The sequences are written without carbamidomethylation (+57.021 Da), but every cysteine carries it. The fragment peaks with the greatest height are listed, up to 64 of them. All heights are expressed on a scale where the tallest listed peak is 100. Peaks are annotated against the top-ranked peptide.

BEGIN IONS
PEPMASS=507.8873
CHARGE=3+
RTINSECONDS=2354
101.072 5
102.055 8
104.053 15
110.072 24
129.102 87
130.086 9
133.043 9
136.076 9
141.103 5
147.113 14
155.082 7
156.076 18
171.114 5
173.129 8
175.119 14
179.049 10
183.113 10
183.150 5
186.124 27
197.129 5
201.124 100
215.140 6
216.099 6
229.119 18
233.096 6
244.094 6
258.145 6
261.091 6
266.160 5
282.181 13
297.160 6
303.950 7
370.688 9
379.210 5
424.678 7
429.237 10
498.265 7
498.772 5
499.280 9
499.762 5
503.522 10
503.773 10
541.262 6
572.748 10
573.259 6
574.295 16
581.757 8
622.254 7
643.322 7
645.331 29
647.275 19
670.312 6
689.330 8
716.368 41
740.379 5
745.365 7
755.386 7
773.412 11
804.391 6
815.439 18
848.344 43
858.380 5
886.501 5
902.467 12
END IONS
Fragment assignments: imm(E) 102.06 | imm(M) 104.05 | imm(C(cam)) 133.04 | y1 179.05 | a2 201.12 | b2 229.12 | y7(2+) 424.68 | internal-PEAKD 541.26 | y10-H2O(2+) 572.75 | y10(2+) 581.76 | y5 622.25 | y11(2+) 647.28 | y7 848.34
Candidate: DLMEGKPEAKDEC
Probability correct: 90%
Modifications: only the fixed ones; Mass error: -5.7 ppm; Explained intensity: 31%; Backbone bonds with an ion: 5 of 12; Taxon: Mus musculus; Order not shown by the fragments: D1-L2, E4-K6, P7-E8, A9-E12
Probable second peptide in the scan: LSVAAQEAAR (2+, m/z 508.28): y1 175.12 | y5 574.30 | y6 645.33 | y7 716.37 | y8 815.44 | y9 902.47

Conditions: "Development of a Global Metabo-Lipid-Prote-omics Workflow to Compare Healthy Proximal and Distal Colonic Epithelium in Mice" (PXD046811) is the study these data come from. Biological source: Mus musculus. Sample conditions: genotype: wild type; health: healthy. The protein sample was treated with trypsin for digestion. Data were collected with HCD fragmentation on Q Exactive HF-X.